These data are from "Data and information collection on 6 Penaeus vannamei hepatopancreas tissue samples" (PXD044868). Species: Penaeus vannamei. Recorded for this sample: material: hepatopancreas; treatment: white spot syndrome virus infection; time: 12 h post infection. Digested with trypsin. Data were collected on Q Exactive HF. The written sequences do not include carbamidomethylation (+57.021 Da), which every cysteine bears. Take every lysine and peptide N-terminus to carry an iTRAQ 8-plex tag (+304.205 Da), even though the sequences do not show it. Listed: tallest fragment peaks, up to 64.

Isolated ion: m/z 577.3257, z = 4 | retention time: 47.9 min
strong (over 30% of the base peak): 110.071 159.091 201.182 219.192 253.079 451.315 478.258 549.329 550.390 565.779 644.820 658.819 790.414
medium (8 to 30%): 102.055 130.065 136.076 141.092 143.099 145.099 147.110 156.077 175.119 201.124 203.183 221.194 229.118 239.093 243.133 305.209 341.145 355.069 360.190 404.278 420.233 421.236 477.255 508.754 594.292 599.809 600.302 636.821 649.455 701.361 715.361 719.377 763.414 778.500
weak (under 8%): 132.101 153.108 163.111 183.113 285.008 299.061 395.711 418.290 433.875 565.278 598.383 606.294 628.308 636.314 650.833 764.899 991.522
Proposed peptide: NYHAPENWLVEVVK (0.99)
Elemental formula: C93[13C]14H164N26[15N]2O28 | Calculated mass: 2305.2680 Da | Error: +2.5 ppm | Share of listed intensity explained: 49% | Bond coverage: 10 of 13 | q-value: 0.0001 | Neutral mass: 2305.274 Da | Specificity: one end was not made by the enzyme
Assigned peaks:
imm E 102.055
imm H 110.071
imm Y 136.076
imm W 159.091
int(VE-CO) 201.124
int(VE) 229.118
int(PEN) 341.145
b3++ 360.190
b4++ 395.711
y1 451.315
b6++ 508.754
y2 550.390
b7++ 565.779
y3 649.455
b8++ 658.819
b3-H2O 701.361
b9++ 715.361
b3 719.377
b10++ 764.899
y4 778.500
b4 790.414